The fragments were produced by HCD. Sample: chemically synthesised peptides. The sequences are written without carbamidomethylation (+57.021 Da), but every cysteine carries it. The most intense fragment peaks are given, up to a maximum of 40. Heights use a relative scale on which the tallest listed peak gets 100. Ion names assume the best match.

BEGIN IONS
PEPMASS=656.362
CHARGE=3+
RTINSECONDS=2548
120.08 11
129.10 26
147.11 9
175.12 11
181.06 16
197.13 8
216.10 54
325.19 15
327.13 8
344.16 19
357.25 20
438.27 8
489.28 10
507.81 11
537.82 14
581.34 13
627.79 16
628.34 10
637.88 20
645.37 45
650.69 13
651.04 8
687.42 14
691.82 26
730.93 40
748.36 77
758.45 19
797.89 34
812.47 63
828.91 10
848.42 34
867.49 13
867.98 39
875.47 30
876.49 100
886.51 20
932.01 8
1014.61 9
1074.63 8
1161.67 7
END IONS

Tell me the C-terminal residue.
R, that is, arginine.

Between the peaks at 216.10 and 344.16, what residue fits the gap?
gap=128.06; residue=glutamine (Q); residue mass=128.06

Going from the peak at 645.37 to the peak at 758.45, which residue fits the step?
Delta = 113.08; match: leucine or isoleucine (L/I) (residue mass 113.08).

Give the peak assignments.
175.12 is y(1) +R, 489.28 is y(4) +NTV, 645.37 is y(6) +GV, 758.45 is y(7) +L, 886.51 is y(8) +Q, 1014.61 is y(9) +K, 507.81 is y(9)++, 1161.67 is y(10) +F, 581.34 is y(10)++, 637.88 is y(11)++ +L, 687.42 is y(12)++ +V, 730.93 is y(13)++ +S, 812.47 is y(14)++ +Y, 876.49 is y(15)++ +Q, 216.10 is b(2) +SQ, 344.16 is b(3) +Q, 867.49 is y(15)-H2O++, 867.98 is y(15)-NH3++, 932.01 is y(16)-NH3++, 327.13 is b(3)-NH3, 650.69 is precursor-NH3+++, 120.08 is immonium F

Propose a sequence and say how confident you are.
{"SQQYSVLFKQLGVNTVR": "firm, 99%"}

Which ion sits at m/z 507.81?
For m/z 507.81, the assignment is y(9)++: the last 9 residues (KQLGVNTVR), charge 2+.